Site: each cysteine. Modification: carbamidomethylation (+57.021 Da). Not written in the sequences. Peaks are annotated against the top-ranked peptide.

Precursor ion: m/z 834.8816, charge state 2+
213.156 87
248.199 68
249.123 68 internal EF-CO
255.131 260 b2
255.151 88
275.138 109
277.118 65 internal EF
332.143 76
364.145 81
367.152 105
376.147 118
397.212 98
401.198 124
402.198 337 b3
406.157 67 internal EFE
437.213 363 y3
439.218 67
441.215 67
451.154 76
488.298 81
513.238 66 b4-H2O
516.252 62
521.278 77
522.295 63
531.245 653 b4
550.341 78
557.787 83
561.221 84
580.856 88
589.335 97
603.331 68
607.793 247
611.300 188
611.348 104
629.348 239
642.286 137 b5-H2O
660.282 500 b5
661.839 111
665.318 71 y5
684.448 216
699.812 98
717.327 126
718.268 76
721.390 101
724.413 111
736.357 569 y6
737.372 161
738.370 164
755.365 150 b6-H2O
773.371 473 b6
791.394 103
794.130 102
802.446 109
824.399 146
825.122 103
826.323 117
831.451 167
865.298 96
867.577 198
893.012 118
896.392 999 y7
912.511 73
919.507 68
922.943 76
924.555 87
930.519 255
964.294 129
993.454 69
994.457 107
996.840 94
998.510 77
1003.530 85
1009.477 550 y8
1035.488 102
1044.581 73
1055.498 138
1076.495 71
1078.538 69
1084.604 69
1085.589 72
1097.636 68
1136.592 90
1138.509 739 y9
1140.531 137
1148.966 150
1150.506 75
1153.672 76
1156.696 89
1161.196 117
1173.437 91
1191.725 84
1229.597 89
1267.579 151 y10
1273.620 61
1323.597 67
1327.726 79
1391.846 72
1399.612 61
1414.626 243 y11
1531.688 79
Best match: (+26.02)-VEFEELCADLFDR
Match confidence: highly likely
Modified residues: an acetaldehyde adduct on the N-terminus; Matched intensity: 44%; Bonds covered: 8 of 12; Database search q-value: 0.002; Source protein: Hypoxia up-regulated protein 1 (Hyou1, Q9JKR6); Measured neutral mass: 1667.749 Da; Order not shown by the fragments: V1-E2, D9-L10, F11-R13

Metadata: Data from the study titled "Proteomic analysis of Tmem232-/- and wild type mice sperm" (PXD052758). Material from Mus musculus was analysed. The sample: material: sperm from caudal epididymis; time: 8 weeks old; multiplexed genotypes: Tmem232 knockout and wild type. The protease used was trypsin. Which instrument? timsTOF Pro. Multiply charged fragments may be listed at their singly charged m/z, since the data were charge-deconvoluted.